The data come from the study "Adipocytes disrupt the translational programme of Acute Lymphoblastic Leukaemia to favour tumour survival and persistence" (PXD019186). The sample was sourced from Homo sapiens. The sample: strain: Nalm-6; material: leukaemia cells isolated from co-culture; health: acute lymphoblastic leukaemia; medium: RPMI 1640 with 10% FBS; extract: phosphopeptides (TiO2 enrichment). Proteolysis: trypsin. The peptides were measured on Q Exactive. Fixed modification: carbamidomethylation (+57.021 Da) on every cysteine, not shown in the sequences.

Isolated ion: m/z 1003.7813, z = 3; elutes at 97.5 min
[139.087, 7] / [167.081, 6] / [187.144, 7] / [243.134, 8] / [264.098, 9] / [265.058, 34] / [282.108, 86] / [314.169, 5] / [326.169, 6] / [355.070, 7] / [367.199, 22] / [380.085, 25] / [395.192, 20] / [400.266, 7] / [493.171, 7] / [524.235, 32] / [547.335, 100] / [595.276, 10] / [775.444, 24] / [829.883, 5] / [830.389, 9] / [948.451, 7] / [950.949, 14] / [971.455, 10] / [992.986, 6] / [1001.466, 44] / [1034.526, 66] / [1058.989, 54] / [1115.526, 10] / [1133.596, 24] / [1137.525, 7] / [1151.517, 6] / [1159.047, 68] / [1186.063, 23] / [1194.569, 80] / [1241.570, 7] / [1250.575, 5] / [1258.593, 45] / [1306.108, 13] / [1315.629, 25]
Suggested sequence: S[Phospho]PDLEASLDTLENNCHVGSDIDFRPK, very strong
PTMs: phosphorylation on S1; Monoisotopic mass: 3008.3223 Da; Precursor error: -0.1 ppm; Cleavages seen: 15 of 25; Protein: Chromatin assembly factor 1 subunit A (CHAF1A, Q13111); Residues: 65-90; Protein's organism: Homo sapiens; Residues whose order the peaks leave open: S1-P2, L11-E12, N13-H16, G18-D20, I21-D22, R24-K26
Annotated peaks: 167.081 b(2)-H3PO4, 243.134 internal LE, 265.058 b(2), 282.108 b(3)-H3PO4, 314.169 internal LEA, 326.169 internal PDL, 380.085 b(3), 395.192 b(4)-H3PO4, 400.266 y(3), 493.171 b(4), 524.235 b(5)-H3PO4, 547.335 y(4), 595.276 b(6)-H3PO4, 775.444 y(6), 829.883 y(14) 2+, 830.389 y(14) 2+ M+1, 950.949 y(16) 2+, 1001.466 y(17) 2+, 1034.526 y(9), 1058.989 y(18) 2+, 1115.526 y(19) 2+, 1133.596 y(10), 1159.047 y(20) 2+, 1186.063 y(21)-NH3 2+, 1194.569 y(21) 2+, 1250.575 y(22)-NH3 2+, 1315.629 y(23) 2+